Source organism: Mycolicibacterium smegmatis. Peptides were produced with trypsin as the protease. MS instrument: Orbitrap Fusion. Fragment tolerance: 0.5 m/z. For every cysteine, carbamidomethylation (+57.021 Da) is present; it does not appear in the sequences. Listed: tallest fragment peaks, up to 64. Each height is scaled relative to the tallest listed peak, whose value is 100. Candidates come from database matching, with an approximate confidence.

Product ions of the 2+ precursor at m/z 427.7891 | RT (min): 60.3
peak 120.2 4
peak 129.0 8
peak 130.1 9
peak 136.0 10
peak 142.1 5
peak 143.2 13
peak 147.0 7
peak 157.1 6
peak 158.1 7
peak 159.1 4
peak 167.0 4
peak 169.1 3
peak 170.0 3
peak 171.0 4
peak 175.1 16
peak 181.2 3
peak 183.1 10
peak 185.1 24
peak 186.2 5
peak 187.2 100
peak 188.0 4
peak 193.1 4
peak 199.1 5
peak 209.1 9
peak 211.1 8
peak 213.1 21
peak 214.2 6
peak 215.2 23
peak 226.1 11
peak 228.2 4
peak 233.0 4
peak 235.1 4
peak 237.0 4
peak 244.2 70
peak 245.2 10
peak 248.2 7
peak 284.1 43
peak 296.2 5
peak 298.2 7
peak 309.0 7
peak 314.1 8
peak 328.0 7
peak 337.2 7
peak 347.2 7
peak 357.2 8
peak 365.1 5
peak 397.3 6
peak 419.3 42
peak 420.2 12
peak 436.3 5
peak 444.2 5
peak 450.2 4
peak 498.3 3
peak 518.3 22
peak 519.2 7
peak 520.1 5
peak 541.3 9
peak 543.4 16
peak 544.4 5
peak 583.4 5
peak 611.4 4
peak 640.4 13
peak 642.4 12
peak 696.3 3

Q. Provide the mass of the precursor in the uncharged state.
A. 853.564 Da = 2 × (m/z − 1.00728).

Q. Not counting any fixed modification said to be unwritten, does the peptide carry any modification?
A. No, nothing to report.

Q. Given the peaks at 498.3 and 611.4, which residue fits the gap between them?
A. With a residue mass of 113.1, leucine or isoleucine (L/I) matches the gap of 113.1.

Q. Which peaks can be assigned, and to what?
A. 147.0 is y1 +K, 244.2 is y2 +P, 357.2 is y3 +L, 541.3 is y5 +IA, 640.4 is y6 +V, 314.1 is b3 +TLV, 498.3 is b5 +IA, 611.4 is b6 +L, 129.0 is y1-H2O, 130.1 is y1-NH3, 226.1 is y2-H2O, 296.2 is b3-H2O, 187.2 is a2, 583.4 is a6

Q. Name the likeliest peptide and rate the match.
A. TLVIALPK (secure)

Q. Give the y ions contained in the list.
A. y1, y2, y3, y5 and y6.

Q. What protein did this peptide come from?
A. Cys-tRNA(Pro)/Cys-tRNA(Cys) deacylase (MSMEI_1873, I7F9V3), residues 76 to 83; number of other genes with the same peptide: 1.